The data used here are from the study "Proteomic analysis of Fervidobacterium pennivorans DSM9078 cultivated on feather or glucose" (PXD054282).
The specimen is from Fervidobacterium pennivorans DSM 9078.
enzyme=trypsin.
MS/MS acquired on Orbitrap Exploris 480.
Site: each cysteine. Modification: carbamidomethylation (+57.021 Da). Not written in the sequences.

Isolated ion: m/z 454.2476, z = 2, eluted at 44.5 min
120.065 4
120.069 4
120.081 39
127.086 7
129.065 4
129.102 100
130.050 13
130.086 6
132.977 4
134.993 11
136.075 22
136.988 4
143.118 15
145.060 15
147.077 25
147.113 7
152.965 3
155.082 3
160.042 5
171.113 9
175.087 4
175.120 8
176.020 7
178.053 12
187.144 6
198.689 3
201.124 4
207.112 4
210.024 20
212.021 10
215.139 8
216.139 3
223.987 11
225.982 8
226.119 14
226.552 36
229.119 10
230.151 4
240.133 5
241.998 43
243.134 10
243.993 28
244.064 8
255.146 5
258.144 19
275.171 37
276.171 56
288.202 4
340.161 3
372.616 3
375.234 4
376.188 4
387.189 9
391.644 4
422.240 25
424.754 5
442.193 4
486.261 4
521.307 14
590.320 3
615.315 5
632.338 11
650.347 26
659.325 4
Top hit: SGIEVFKQ
Match confidence: 99%
Other candidates: n/a
Precursor error: -0.5 ppm; Intensity explained: 32%; Cleavages seen: 6 of 7; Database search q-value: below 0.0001; Protein: Small ribosomal subunit protein uS7 (rpsG, H9UDA1); Position in protein: 56-63; Peptide ends: one end was not made by the enzyme; Order not fixed by the main ion series: S1-G2
Annotation: 120.081 imm F, 129.065 y1-H2O, 130.050 y1-NH3, 145.060 b2, 147.077 y1, 230.151 a3, 240.133 b3-H2O, 258.144 b3, 275.171 y2, 376.188 internal EVF, 387.189 b4, 422.240 y3, 486.261 b5, 521.307 y4, 615.315 b6-H2O, 632.338 y5-H2O, 650.347 y5